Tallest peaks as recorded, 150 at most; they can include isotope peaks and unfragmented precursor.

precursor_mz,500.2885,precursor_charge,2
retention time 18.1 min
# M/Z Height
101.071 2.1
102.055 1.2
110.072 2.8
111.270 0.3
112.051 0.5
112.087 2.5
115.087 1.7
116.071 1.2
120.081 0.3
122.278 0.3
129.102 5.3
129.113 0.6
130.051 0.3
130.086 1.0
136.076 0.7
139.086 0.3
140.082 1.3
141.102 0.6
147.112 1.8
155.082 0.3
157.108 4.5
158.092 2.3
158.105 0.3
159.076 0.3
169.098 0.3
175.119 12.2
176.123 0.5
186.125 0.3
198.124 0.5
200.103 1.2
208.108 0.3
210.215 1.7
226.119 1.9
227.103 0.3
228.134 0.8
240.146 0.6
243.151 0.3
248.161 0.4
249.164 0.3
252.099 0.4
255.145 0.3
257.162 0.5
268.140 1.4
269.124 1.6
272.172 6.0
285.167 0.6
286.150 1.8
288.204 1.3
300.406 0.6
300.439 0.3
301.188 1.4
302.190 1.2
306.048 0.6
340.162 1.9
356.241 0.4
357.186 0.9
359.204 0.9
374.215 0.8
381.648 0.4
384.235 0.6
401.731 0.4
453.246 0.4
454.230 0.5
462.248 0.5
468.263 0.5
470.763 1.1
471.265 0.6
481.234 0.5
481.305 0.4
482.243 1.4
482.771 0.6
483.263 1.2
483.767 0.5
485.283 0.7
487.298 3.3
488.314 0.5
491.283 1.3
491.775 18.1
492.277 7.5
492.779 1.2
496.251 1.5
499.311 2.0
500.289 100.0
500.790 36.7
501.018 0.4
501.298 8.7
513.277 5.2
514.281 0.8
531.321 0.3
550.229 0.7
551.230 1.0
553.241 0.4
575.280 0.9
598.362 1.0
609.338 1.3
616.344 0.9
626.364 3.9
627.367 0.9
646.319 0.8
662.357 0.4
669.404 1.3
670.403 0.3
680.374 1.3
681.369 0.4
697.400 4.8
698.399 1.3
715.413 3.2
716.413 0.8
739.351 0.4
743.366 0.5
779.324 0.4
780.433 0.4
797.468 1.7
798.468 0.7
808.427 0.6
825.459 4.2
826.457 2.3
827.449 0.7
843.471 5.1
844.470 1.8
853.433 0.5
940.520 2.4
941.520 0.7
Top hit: RQVEIAQR [0.99]
Mods: none
Precursor error: +0.3 ppm
Share of listed intensity explained: 76%
Bond coverage: 7 of 7
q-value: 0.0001
Protein match: Argininosuccinate synthase (Ass1, P16460)
Measured neutral mass: 998.562 Da
Residues whose order the peaks leave open: none
Identified fragments:
y(1)	175.119
y(3)	374.215
y(4)	487.298
y(5)	616.344
y(6)	715.413
y(7)	843.471
b(2)	285.167
b(3)	384.235
b(4)	513.277
b(5)	626.364
b(6)	697.400
b(7)	825.459
y(1)-H2O	157.108
y(1)-NH3	158.092
y(2)-NH3	286.150
y(3)-NH3	357.186
b(2)-NH3	268.140
b(4)-NH3	496.251
b(5)-NH3	609.338
b(6)-NH3	680.374
b(7)-NH3	808.427
a(1)	129.113
a(3)	356.241
a(4)	485.283
a(6)	669.404
a(7)	797.468
prec-H2O++	491.283
prec-NH3++	491.775
prec++	500.289
internal AQ	200.103
internal QV	228.134
imm Q	101.071
imm E	102.055
imm R-NH3	112.087
y(1) M+1	176.123
prec-NH3++ M+1	492.277
prec-NH3++ M+2	492.779
prec++ M+1	500.790
b(4) M+1	514.281
b(5) M+1	627.367
a(6) M+1	670.403
b(6) M+1	698.399
y(6) M+1	716.413
a(7) M+1	798.468
b(7) M+1	826.457
y(7) M+1	844.470

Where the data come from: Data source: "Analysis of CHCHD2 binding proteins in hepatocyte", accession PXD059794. Sampled organism(s): Mus musculus. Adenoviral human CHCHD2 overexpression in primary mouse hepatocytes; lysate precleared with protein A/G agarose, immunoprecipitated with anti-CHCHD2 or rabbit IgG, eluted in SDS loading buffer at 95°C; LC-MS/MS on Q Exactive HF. Recorded for this sample: material: primary hepatocytes; genotype: overexpression of human CHCHD2 (adenovirus); extract: co-immunoprecipitation eluate. The enzyme used for digestion was trypsin. The data come from Q Exactive HF.